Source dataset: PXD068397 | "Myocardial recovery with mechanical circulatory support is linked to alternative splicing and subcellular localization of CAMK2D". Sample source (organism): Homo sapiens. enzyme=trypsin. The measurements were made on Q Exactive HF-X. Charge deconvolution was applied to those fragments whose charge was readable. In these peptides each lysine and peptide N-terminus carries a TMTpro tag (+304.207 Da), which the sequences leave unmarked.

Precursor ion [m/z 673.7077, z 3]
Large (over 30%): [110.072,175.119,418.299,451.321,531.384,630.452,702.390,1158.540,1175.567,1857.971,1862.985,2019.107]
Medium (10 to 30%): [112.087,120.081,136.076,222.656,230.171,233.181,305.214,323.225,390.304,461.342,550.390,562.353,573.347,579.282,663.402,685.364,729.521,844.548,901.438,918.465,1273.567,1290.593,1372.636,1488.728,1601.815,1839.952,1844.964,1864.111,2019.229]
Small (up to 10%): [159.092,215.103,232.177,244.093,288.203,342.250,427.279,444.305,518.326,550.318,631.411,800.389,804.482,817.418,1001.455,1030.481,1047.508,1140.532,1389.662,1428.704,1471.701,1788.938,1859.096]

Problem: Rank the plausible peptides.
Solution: LLVVDQETDEELRR
Assignment confidence: 0.99

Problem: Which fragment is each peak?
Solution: 112.09 immonium R-NH3, 175.12 y1, 215.10 int(VD), 222.66 y3²⁺, 244.09 int(DQ), 305.21 intact tag, 390.30 a1, 418.30 b1, 427.28 y3-NH3, 444.31 y3, 531.38 b2, 573.35 y4, 579.28 y9-H2O²⁺, 630.45 b3, 685.36 y5-NH3, 702.39 y5, 729.52 b4, 800.39 y6-NH3, 817.42 y6, 844.55 b5, 901.44 y7-NH3, 918.47 y7, 1030.48 y8-NH3, 1047.51 y8, 1158.54 y9-NH3, 1175.57 y9, 1273.57 y10-NH3, 1290.59 y10, 1372.64 y11-NH3, 1389.66 y11, 1471.70 y12-NH3, 1488.73 y12, 1601.82 y13, 2019.11 p

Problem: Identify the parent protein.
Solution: Na(+)/H(+) exchange regulatory cofactor NHE-RF2 (NHERF2, Q15599), residues 85 to 98.

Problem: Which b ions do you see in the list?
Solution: b1, b2, b3, b4 and b5.